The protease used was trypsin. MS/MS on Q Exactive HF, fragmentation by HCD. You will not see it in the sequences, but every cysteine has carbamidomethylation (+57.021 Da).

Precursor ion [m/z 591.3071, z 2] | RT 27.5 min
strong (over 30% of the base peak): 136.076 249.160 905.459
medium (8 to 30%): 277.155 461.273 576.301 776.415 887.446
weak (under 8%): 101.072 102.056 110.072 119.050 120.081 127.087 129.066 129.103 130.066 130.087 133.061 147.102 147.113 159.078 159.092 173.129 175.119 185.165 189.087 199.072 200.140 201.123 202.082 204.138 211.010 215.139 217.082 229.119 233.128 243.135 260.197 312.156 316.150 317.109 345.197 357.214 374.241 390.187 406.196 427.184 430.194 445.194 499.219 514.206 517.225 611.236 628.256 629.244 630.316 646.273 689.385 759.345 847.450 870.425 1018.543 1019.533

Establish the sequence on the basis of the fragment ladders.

The 2+ precursor at m/z 591.3071 corresponds to a neutral mass of 1180.600 Da.

y ions: C-terminus first, starting mass water plus a proton (19.018):
y1 147.113: +128.095 = K
y2 260.197: +113.084 = L/I
y3 374.241: +114.044 = N
y4 461.273: +87.032 = S
y5 576.301: +115.028 = D
y6 689.385: +113.084 = L/I
y7 776.415: +87.030 = S
y8 905.459: +129.044 = E
y9 1018.543: +113.084 = L/I
Interval from the last y ion to the full peptide (MH+): 163.06 = Y

b series, read from the N-terminus, beginning at a proton (1.007):
b2 277.155: +276.148 = a gap that fits L/I + Y (order open)
b3 406.196: +129.041 = E

The matching peptide is YIESLDSNIK; 1180.598 Da is its calculated mass. Note that the steps do not separate L from I.

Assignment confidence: confident
Assigned peaks: {"102.056": "imm E", "129.103": "y1-18", "130.087": "y1-17", "136.076": "imm Y", "147.113": "y1", "173.129": "int SL-28", "189.087": "int ES-28", "199.072": "int ES-18", "201.123": "int SL", "202.082": "int SN", "215.139": "int IE-28", "217.082": "int ES", "229.119": "int LD", "243.135": "int IE", "249.160": "a2", "260.197": "y2", "277.155": "b2", "316.150": "int SLD", "317.109": "int DSN", "345.197": "y6^2+", "357.214": "y3-17", "374.241": "y3", "406.196": "b3", "430.194": "int LDSN", "445.194": "int ESLD", "461.273": "y4", "576.301": "y5", "689.385": "y6", "776.415": "y7", "887.446": "y8-18", "905.459": "y8", "1018.543": "y9"}